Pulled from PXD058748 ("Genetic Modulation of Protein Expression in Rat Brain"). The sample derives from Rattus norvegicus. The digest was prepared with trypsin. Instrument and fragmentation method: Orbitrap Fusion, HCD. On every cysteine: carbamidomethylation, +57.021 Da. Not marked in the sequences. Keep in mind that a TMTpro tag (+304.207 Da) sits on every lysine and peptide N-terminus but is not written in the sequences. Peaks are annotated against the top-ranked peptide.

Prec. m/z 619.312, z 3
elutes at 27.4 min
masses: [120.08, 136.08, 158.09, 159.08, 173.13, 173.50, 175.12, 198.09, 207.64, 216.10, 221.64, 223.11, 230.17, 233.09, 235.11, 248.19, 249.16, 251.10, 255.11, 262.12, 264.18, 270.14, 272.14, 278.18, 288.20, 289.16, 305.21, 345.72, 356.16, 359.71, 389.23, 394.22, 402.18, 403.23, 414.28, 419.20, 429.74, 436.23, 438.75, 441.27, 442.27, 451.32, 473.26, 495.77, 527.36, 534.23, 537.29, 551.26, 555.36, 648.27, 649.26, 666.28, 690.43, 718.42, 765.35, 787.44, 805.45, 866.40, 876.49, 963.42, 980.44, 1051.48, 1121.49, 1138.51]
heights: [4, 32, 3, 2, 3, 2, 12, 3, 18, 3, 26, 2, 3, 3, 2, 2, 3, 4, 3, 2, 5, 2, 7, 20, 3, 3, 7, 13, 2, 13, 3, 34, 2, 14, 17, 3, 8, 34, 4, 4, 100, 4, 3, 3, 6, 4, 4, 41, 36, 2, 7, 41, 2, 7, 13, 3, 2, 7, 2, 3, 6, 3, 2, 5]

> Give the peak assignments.
175.12 = y1; 289.16 = y2; 436.23 = y3; 551.26 = y4; 666.28 = y5; 765.35 = y6; 866.40 = y7; 980.44 = y8; 1051.48 = y9; 1138.51 = y10; 442.27 = b1; 221.64 = b1^2+; 555.36 = b2; 278.18 = b2^2+; 718.42 = b3; 359.71 = b3^2+; 805.45 = b4; 403.23 = b4^2+; 876.49 = b5; 438.75 = b5^2+; 495.77 = b6^2+; 158.09 = y1-NH3; 272.14 = y2-NH3; 419.20 = y3-NH3; 534.23 = y4-NH3; 648.27 = y5-H2O; 649.26 = y5-NH3; 963.42 = y8-NH3; 1121.49 = y10-NH3; 787.44 = b4-H2O; 394.22 = b4-H2O^2+; 429.74 = b5-H2O^2+; 537.29 = b7-H2O^2+; 414.28 = a1; 527.36 = a2; 690.43 = a3; 159.08 = int. SA; 198.09 = int. NT-H2O; 216.10 = int. NT; 223.11 = int. YS-CO; 233.09 = int. YS-H2O; 251.10 = int. YS; 262.12 = int. FN; 120.08 = Imm-F; 136.08 = Imm-Y; 305.21 = cleaved tag

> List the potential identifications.
1. HLYSANTVDDFNR, probability 99%

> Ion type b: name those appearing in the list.
b1, b2, b3, b4, b5 and b6.

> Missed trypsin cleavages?
Missed cleavages: none.